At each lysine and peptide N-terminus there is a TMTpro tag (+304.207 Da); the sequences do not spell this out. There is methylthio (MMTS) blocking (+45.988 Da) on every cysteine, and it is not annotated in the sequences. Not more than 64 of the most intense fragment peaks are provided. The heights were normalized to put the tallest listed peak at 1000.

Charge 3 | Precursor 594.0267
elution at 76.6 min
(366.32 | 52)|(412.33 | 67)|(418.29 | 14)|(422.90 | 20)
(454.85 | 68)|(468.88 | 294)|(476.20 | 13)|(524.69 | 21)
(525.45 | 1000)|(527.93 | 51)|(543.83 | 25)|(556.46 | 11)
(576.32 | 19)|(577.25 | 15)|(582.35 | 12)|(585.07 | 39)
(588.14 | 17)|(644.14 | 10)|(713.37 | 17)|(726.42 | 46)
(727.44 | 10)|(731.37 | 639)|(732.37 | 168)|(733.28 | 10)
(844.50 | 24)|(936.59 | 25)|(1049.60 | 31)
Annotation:
731.37 → y7
366.32 → y7^2
844.50 → y8
527.93 → y10^2
585.07 → y12^2
418.29 → b1
726.42 → b5
412.33 → b6^2
936.59 → b7
468.88 → b7^2
1049.60 → b8
525.45 → b8^2
727.44 → b5 M+1
732.37 → y7 M+1
Sequence: LPPGGPLLPSASLTR
Confidence: very strong, 99%
Chemical formula: C75[13C]7H139N19[15N]2O22; Source protein: CREB-regulated transcription coactivator 1 (CRTC1, Q6UUV9); Protein's organism: Homo sapiens

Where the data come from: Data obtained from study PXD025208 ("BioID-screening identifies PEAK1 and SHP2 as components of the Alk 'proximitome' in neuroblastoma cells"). The sample was taken from Homo sapiens. Sample details: strain: neuroblastoma cell line expressing inducible ALK-BirA*; material: cells; extract: streptavidin pull-down of biotinylated proteins. Peptides were produced with trypsin as the protease. The instrument in this experiment was Orbitrap Fusion Lumos; ions were fragmented by CID. Fragments were measured at unit resolution, so match them within 0.5 m/z.